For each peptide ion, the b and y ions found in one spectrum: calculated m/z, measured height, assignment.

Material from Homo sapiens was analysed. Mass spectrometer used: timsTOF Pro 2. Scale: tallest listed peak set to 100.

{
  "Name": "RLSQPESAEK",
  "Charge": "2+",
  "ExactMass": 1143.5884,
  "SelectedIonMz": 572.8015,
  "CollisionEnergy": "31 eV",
  "mzs": [276.155, 347.193, 357.224, 434.225, 485.283, 660.320, 711.378, 798.410, 869.448, 998.490],
  "intensities": [32, 23, 45, 12, 100, 40, 43, 37, 37, 21],
  "label": ["y2", "y3", "b3", "y4", "b4", "y6", "b6", "b7", "b8", "b9"]
}

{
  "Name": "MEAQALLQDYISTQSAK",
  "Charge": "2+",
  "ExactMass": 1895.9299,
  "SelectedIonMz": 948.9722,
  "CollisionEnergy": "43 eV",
  "mzs": [261.090, 305.182, 332.127, 433.241, 460.186, 531.223, 534.288, 621.320, 644.307, 734.404, 757.391, 885.450, 897.468, 1012.495, 1140.553, 1163.540, 1253.637, 1366.721],
  "intensities": [16, 27, 33, 26, 31, 87, 37, 100, 45, 29, 49, 17, 23, 18, 37, 31, 30, 7],
  "label": ["b2", "y3", "b3", "y4", "b4", "b5", "y5", "y6", "b6", "y7", "b7", "b8", "y8", "y9", "y10", "b10", "y11", "y12"]
}

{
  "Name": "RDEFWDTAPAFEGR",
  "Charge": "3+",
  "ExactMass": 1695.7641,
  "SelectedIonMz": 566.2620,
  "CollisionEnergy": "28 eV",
  "mzs": [338.674, 361.183, 367.666, 401.178, 508.251, 548.246, 579.289, 676.341, 734.326, 747.378, 848.426, 849.353, 950.400, 1021.437],
  "intensities": [71, 50, 57, 58, 45, 46, 53, 100, 32, 51, 11, 66, 43, 22],
  "label": ["y6++", "y3", "b5++", "b3", "y4", "b4", "y5", "y6", "b5", "y7", "y8", "b6", "b7", "b8"]
}